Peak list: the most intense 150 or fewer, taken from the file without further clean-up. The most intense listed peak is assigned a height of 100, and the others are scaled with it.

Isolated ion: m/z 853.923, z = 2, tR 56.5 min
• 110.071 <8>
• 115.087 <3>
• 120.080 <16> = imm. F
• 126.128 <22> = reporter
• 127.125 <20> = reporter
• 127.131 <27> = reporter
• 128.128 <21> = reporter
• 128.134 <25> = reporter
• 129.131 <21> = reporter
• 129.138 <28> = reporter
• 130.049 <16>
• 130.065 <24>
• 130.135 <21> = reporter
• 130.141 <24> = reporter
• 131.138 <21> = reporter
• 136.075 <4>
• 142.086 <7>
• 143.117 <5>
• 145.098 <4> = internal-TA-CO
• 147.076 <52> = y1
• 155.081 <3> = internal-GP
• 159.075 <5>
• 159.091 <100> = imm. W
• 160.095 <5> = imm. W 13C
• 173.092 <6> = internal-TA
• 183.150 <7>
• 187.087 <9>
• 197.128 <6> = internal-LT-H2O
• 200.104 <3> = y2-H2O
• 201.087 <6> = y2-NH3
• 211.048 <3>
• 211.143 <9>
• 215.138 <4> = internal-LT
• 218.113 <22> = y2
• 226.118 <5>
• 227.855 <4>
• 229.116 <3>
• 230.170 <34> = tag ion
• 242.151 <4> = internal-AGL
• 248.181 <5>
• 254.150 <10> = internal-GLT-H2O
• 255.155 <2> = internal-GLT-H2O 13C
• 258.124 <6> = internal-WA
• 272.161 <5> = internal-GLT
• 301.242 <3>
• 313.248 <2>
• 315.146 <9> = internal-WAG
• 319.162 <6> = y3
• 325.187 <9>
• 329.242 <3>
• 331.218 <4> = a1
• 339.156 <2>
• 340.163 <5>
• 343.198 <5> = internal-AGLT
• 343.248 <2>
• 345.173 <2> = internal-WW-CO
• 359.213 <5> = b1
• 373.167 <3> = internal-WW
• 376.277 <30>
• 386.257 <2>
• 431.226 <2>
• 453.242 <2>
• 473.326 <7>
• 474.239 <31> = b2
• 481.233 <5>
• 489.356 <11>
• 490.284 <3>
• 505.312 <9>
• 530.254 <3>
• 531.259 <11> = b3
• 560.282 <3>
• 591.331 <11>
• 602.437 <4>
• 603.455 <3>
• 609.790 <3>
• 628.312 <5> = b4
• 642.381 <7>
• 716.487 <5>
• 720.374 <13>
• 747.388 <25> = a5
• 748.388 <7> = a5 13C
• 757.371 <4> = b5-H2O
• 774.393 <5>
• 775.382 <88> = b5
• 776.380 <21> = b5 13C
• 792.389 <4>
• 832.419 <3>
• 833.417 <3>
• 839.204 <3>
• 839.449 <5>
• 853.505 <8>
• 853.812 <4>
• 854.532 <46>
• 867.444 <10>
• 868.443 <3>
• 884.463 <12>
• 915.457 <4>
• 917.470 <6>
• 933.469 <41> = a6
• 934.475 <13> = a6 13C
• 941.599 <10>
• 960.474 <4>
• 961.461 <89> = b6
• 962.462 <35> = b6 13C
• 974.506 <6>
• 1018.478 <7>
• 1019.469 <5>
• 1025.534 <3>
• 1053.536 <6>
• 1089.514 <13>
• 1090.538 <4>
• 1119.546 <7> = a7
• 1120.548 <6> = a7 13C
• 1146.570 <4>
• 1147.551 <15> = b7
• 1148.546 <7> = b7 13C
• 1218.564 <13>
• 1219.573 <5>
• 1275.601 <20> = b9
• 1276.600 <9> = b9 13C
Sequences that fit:
#1 (+229.16)-EDGPFWWAGLTAQ (99%)
Mods: a TMT 6/10/11-plex tag on the N-terminus; Intensity explained: 68%; Cleavages seen: 11 of 12; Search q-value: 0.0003; Protein: C3 and PZP-like alpha-2-macroglobulin domain-containing protein 8 (CPAMD8, Q8IZJ3); Neutral mass: 1705.831 Da

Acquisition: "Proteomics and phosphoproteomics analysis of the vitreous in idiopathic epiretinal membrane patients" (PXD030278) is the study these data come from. The sample is from Homo sapiens. The protein sample was treated with trypsin for digestion. The instrument was Orbitrap Exploris 480, and the fragmentation method was HCD.